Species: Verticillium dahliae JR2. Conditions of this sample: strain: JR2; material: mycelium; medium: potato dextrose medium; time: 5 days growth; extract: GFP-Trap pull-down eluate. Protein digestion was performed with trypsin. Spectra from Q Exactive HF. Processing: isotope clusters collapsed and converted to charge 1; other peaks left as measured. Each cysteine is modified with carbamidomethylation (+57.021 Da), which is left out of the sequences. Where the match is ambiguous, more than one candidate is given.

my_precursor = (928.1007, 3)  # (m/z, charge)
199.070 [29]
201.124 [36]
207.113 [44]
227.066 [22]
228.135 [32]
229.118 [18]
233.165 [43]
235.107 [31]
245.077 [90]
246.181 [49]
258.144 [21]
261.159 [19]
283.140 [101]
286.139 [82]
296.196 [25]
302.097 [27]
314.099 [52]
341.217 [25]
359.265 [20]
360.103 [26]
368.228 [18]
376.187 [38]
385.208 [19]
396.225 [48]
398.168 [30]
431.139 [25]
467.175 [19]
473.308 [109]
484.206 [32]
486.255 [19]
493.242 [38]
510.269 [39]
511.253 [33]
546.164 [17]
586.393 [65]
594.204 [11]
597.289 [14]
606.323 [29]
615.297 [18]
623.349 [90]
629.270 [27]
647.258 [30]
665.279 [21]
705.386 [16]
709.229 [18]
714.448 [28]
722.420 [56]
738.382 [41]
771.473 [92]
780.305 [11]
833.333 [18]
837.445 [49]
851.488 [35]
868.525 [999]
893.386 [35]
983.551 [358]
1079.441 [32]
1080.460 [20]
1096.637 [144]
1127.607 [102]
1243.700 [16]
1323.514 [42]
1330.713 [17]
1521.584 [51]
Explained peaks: 868.53 -> y8 | 983.55 -> y9 | 1096.64 -> y10 | 473.31 -> y4 | 283.14 -> internal PGQ | 771.47 -> y7 | 245.08 -> internal DE | 623.35 -> internal PGQINL | 286.14 -> internal IGD | 586.39 -> y5 | 1521.58 -> b14-18 | 246.18 -> y2 | 396.23 -> internal PGQI | 207.11 -> internal SF-28 | 233.17 -> internal FI-28 | 1323.51 -> b12 | 510.27 -> internal PGQIN | 376.19 -> internal FID | 201.12 -> b2 | 893.39 -> b8 | 851.49 -> y8-17 | 1079.44 -> b10 | 228.14 -> internal IN | 235.11 -> internal SF | 398.17 -> internal DPGQ | 714.45 -> y6 | 302.10 -> internal GDE | 360.10 -> internal DED | 296.20 -> b3-18 | 341.22 -> internal INL | 431.14 -> internal DADE | 227.07 -> internal DE-18 | 258.14 -> internal SIG | 359.27 -> y3 | 486.26 -> b5 | 261.16 -> internal FI | 229.12 -> internal ID | 615.30 -> b6 | 1243.70 -> y11 | 597.29 -> b6-18
Candidate sequences:
- ISIGDEYDADEDESFIDPGQINLVK (confidence 99%)
Modified residues: none
Chemical formula: C121H184N28O47
Calculated monoisotopic mass: 2781.2869 Da
Precursor mass error: -2.4 ppm
Intensity explained: 81%
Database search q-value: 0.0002
Protein match: Carbamoyl phosphate synthase arginine-specific small chain (BJF96_g2508, A0A2J8E4B6)
Residues: 188-212
Order not fixed by the main ion series: I1-S2, I3-D5, Y7-D8, A9-D10, E11-D12, E13-S14, V24-K25